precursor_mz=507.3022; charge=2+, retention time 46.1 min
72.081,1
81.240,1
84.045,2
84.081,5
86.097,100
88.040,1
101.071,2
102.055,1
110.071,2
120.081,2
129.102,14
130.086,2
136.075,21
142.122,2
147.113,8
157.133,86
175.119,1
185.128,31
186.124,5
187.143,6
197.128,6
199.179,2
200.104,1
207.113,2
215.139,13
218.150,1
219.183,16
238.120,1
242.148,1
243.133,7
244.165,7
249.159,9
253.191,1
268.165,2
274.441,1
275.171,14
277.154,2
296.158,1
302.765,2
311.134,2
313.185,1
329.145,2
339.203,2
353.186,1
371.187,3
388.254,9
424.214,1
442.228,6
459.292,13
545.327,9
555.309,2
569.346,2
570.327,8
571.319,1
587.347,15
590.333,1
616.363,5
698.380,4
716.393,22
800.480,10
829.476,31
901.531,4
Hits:
1. AILEQALGAK 99%
Modifications: none | Molecular formula: C45H80N12O14 | Theoretical neutral mass: 1012.5917 Da | Precursor mass error: -1.8 ppm | Share of listed intensity explained: 75% | Cleavages seen: 8 of 9 | Protein: AT02348p (UQCR-C2, Q9VV75) | Residues: 277-286 | Order taken from the database: A1-I2
Fragment annotation:
72.081,1 = ?
81.240,1 = ?
84.045,2 = E-18 immonium
84.081,5 = K-17 immonium
86.097,100 = L/I immonium
88.040,1 = ?
101.071,2 = Q immonium
102.055,1 = E immonium
110.071,2 = ?
120.081,2 = ?
129.102,14 = y1-18
130.086,2 = y1-17
136.075,21 = ?
142.122,2 = ?
147.113,8 = y1
157.133,86 = a2
175.119,1 = ?
185.128,31 = b2
186.124,5 = ?
187.143,6 = ?
197.128,6 = ?
199.179,2 = ?
200.104,1 = QA internal
207.113,2 = ?
215.139,13 = LE-28 internal
218.150,1 = y2
219.183,16 = ?
238.120,1 = ?
242.148,1 = ALG internal
243.133,7 = LE internal
244.165,7 = ?
249.159,9 = ?
253.191,1 = ?
268.165,2 = ?
274.441,1 = ?
275.171,14 = y3
277.154,2 = ?
296.158,1 = ?
302.765,2 = ?
311.134,2 = EQA-18 internal
313.185,1 = QAL internal
329.145,2 = EQA internal
339.203,2 = ?
353.186,1 = ?
371.187,3 = ?
388.254,9 = y4
424.214,1 = ?
442.228,6 = LEQA internal
459.292,13 = y5
545.327,9 = ?
555.309,2 = b5
569.346,2 = ?
570.327,8 = y6-17
571.319,1 = ?
587.347,15 = y6
590.333,1 = ?
616.363,5 = ?
698.380,4 = y7-18
716.393,22 = y7
800.480,10 = ?
829.476,31 = y8
901.531,4 = ?

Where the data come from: Sample origin: Drosophila melanogaster. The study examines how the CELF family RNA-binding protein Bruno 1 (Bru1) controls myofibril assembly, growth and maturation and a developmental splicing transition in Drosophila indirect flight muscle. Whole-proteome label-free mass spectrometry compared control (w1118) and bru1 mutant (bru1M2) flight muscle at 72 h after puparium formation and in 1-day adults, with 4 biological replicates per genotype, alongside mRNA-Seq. The proteins underwent trypsin digestion. Spectra were recorded on Q Exactive HF using HCD fragmentation.